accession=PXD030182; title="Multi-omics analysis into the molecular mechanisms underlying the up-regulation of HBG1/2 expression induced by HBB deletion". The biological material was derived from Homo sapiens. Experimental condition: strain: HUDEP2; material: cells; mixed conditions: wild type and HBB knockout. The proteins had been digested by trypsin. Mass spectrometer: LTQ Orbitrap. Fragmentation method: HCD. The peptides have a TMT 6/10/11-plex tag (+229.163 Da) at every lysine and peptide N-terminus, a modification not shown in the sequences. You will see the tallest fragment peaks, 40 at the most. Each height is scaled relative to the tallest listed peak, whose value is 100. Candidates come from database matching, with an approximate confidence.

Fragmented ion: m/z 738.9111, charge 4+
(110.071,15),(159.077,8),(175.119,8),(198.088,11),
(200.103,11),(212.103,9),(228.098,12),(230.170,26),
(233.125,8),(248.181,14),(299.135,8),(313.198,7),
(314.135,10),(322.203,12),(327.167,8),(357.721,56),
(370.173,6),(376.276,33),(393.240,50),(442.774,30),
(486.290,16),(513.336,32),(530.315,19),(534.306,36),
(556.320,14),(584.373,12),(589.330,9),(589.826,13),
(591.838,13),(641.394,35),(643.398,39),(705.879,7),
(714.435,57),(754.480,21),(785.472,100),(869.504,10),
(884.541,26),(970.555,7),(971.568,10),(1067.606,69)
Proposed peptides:
- AAASLAAVSGTAAASLGSAQPTDLGAHK (99%)
Modifications: only the fixed ones | Elemental formula: C121[13C]8H216N34[15N]2O42 | Theoretical neutral mass: 2951.6082 Da | Cleavages seen: 15 of 27 | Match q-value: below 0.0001 | Protein: Interferon regulatory factor 2-binding protein 2 (IRF2BP2, Q7Z5L9) | Residues: 209-236 | Stretches of unproven order: A1-S4, G10-L16, G17-Q20
Assigned peaks:
(110.071,15) = H immonium,(159.077,8) = internal AS,(175.119,8) = unassigned,(198.088,11) = unassigned,
(200.103,11) = internal AQ,(212.103,9) = unassigned,(228.098,12) = unassigned,(230.170,26) = cleaved tag,
(233.125,8) = unassigned,(248.181,14) = unassigned,(299.135,8) = unassigned,(313.198,7) = unassigned,
(314.135,10) = internal PTD,(322.203,12) = unassigned,(327.167,8) = internal QPT,(357.721,56) = unassigned,
(370.173,6) = unassigned,(376.276,33) = y1,(393.240,50) = unassigned,(442.774,30) = unassigned,
(486.290,16) = unassigned,(513.336,32) = y2,(530.315,19) = b4,(534.306,36) = y8^2+,
(556.320,14) = unassigned,(584.373,12) = y3,(589.330,9) = y9-H2O^2+,(589.826,13) = y9-NH3^2+,
(591.838,13) = unassigned,(641.394,35) = y4,(643.398,39) = b5,(705.879,7) = y12^2+,
(714.435,57) = b6,(754.480,21) = y5,(785.472,100) = b7,(869.504,10) = y6,
(884.541,26) = b8,(970.555,7) = y7,(971.568,10) = b9,(1067.606,69) = y8